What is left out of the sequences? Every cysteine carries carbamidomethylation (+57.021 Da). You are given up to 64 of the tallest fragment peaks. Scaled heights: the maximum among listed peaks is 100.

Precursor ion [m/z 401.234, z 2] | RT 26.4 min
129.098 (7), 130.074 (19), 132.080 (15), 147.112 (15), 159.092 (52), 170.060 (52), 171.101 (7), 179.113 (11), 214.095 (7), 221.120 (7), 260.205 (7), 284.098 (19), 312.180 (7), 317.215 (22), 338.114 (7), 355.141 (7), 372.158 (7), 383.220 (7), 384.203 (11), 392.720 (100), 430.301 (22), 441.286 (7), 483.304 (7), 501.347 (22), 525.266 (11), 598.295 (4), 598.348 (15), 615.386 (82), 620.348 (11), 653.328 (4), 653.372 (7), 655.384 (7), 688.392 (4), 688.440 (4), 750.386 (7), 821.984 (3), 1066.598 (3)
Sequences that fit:
1. WNALGIK (0.98)
Modified residues: none | Elemental formula: C38H60N10O9 | Theoretical neutral mass: 800.4545 Da | Bond coverage: 5 of 6 | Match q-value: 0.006 | Protein match: Probable bifunctional methylthioribulose-1-phosphate dehydratase/enolase-phosphatase E1 (LOC101495055, A0A1S2XIL6) | Order not fixed by the main ion series: G5-I6
Assignments: y1 (147.112); Imm-W (159.092); b2-NH3 (284.098); y3 (317.215); b3-NH3 (355.141); precursor-NH3++ (392.720); y4 (430.301); y5 (501.347); y6-NH3 (598.348); y6 (615.386)

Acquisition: The biological material was derived from Cicer arietinum. Phenol extraction with methanolic ammonium acetate precipitation, TFE-based in-solution trypsin digestion, TiO2 phosphopeptide enrichment; LC-MS/MS on TripleTOF 6600. Digestion: trypsin. Instrument of acquisition: TripleTOF 6600.